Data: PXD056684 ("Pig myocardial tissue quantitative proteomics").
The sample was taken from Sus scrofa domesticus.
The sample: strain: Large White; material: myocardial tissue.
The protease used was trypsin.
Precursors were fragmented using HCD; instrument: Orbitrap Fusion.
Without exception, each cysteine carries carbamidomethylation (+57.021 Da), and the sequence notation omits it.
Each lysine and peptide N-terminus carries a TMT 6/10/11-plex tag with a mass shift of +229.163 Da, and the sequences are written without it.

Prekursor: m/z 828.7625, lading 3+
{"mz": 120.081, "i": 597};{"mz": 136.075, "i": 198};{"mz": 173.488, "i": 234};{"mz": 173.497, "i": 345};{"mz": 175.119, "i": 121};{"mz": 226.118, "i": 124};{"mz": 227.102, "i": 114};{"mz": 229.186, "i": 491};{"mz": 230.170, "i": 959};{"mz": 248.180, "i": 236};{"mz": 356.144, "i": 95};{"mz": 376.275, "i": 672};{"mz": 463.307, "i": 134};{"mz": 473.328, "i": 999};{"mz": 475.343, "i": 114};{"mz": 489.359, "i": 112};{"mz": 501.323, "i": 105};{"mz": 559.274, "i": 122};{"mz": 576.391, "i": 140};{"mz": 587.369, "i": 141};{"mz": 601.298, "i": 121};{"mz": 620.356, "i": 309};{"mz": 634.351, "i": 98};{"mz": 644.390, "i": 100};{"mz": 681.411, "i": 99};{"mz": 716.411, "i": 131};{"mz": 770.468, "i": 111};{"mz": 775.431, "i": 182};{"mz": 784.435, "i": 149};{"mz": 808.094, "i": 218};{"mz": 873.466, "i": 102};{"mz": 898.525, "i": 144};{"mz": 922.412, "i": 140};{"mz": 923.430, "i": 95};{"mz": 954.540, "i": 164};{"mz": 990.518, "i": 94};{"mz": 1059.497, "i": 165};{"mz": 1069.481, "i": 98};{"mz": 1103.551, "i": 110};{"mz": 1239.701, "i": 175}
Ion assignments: {"473.328": "y2+", "230.170": "tag ion", "376.275": "y1+", "136.075": "immonium Y", "587.369": "y3+", "716.411": "y4+", "1103.551": "b8+", "501.323": "b3+", "873.466": "b6+"}
Matches:
1) GITWGEETLM(+15.99)EYLENPK [strong]
Formula: C106[13C]8H176N22[15N]2O35S | Calculated monoisotopic mass: 2483.2660 Da | Error: -0.1 ppm | Intensity explained: 39% | Backbone bonds with an ion: 7 of 16 | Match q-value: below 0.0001 | Neutral mass: 2483.266 Da